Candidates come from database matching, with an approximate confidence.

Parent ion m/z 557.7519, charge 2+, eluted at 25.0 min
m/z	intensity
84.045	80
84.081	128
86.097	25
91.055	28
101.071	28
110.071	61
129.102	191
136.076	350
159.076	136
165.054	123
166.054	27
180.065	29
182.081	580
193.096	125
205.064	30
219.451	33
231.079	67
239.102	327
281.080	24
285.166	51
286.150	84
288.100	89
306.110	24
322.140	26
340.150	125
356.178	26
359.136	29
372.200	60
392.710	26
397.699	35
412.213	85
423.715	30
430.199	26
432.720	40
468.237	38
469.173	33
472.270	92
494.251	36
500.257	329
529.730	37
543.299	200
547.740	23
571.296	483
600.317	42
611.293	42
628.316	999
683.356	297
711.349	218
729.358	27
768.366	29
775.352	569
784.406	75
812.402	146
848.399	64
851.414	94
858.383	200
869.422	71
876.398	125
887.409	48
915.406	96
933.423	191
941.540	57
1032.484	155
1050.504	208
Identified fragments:
* 182.081 = y1
* 239.102 = y2
* 340.150 = y3
* 285.166 = b3
* 372.200 = b4
* 500.257 = b5
* 571.296 = b6
* 286.150 = b6++
* 628.316 = b7
* 775.352 = b8
* 876.398 = b9
* 933.423 = b10
* 322.140 = y3-H2O
* 469.173 = y4-H2O
* 611.293 = b7-NH3
* 711.349 = b8-CH4SO
* 812.402 = b9-CH4SO
* 858.383 = b9-H2O
* 869.422 = b10-CH4SO
* 915.406 = b10-H2O
* 543.299 = a6
* 600.317 = a7
* 848.399 = a9
* 159.076 = int AS
* 205.064 = int GM(ox)
* 288.100 = int GM(ox)T-H2O
* 306.110 = int GM(ox)T
* 84.045 = Imm-Q-NH3
* 101.071 = Imm-Q
* 136.076 = Imm-Y
ID: RGASQAGM(ox)TGY (confidence 99%)
Mods: oxidation on M8
Chemical formula: C44H71N15O17S
Calculated monoisotopic mass: 1113.4873 Da
Precursor error: +1.7 ppm
Cleavages seen: 8 of 10
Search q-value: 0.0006
Observed mass: 1113.489 Da
Residues the ladder does not order: R1-A3

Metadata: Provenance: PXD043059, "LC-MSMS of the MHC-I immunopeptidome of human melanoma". Derived from Homo sapiens. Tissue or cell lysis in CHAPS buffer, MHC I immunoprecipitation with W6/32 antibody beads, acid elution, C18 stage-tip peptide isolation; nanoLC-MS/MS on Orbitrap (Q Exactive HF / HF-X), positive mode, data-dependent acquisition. Sample details: extract: MHC class I immunoprecipitated peptides. The peptides under study were measured in the absence of a protease digestion step.